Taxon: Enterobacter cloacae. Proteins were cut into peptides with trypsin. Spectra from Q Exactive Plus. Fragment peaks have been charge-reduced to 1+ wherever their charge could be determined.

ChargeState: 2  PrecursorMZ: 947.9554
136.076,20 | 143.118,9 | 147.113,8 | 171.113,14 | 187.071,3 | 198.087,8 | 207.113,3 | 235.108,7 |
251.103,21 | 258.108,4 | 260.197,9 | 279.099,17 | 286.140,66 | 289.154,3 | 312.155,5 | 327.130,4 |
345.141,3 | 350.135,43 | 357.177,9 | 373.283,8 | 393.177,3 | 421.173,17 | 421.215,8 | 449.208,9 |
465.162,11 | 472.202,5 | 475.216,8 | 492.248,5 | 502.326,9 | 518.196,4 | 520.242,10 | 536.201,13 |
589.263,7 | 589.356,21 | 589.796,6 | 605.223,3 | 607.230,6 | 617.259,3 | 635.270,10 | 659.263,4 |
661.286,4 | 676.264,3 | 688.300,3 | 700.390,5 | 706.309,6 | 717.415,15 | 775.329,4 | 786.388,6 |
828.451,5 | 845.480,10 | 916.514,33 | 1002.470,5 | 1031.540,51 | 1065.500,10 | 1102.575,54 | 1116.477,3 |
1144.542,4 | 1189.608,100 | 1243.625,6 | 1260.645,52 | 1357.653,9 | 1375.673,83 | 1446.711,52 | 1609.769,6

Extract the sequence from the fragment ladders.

Neutral precursor mass: 1893.896 Da, from m/z 947.9554 at charge 2+.

y-ion series, C-terminus onward, starting at 19.018 (water plus a proton):
y1 147.113: +128.095 = K
y2 260.197: +113.084 = L/I
y3 373.283: +113.086 = L/I
y4 502.326: +129.043 = E
y5 589.356: +87.030 = S
y6 717.415: +128.059 = Q
y7 845.480: +128.065 = Q
y8 916.514: +71.034 = A
y9 1031.540: +115.026 = D
y10 1102.575: +71.035 = A
y11 1189.608: +87.033 = S
y12 1260.645: +71.037 = A
y13 1375.673: +115.028 = D
y14 1446.711: +71.038 = A
y15 1609.769: +163.058 = Y
The whole peptide (MH+) lies 285.13 above the last y ion, matching a gap that could be E + R, or V + W

In the b series, reading runs from the N-terminus and begins at a proton (1.007):
b2 171.113: +170.106 = a gap that could be A + V, or G + L/I
b3 286.140: +115.027 = D
b4 449.208: +163.068 = Y
b5 520.242: +71.034 = A
b6 635.270: +115.028 = D
b7 706.309: +71.039 = A

The steps fix {170.106}DYADASADAQQSELLK, where a mass stands for residues that they leave open. Leu and Ile weigh the same, so both are written L.

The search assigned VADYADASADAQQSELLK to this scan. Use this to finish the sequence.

170.106 = VA (calculated 170.106)
The peptide's calculated mass is 1893.896 Da.

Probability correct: 0.99
Matched peaks: y11 at 1189.61 | y13 at 1375.67 | b3 at 286.14 | y10 at 1102.58 | y14 at 1446.71 | y12 at 1260.65 | y9 at 1031.54 | internal ADY at 350.14 | y8 at 916.51 | y5 at 589.36 | internal DY-CO at 251.10 | immonium Y at 136.08 | internal ADYA at 421.17 | internal DY at 279.10 | y6 at 717.42 | b2 at 171.11 | internal DYAD at 465.16 | b6 at 635.27 | b5 at 520.24 | y7 at 845.48 | y2 at 260.20 | b4 at 449.21 | a2 at 143.12 | y13-H2O at 1357.65 | y4 at 502.33 | a4 at 421.22 | y3 at 373.28 | y1 at 147.11 | internal YA at 235.11 | y15 at 1609.77 | y12-NH3 at 1243.63 | b7 at 706.31 | y6-NH3 at 700.39 | a5 at 492.25 | y7-NH3 at 828.45 | b8-H2O at 775.33 | internal ADA at 258.11 | internal QSE-H2O at 327.13 | internal YA-CO at 207.11 | b6-H2O at 617.26 | b7-H2O at 688.30 | internal QSE at 345.14 | internal AD at 187.07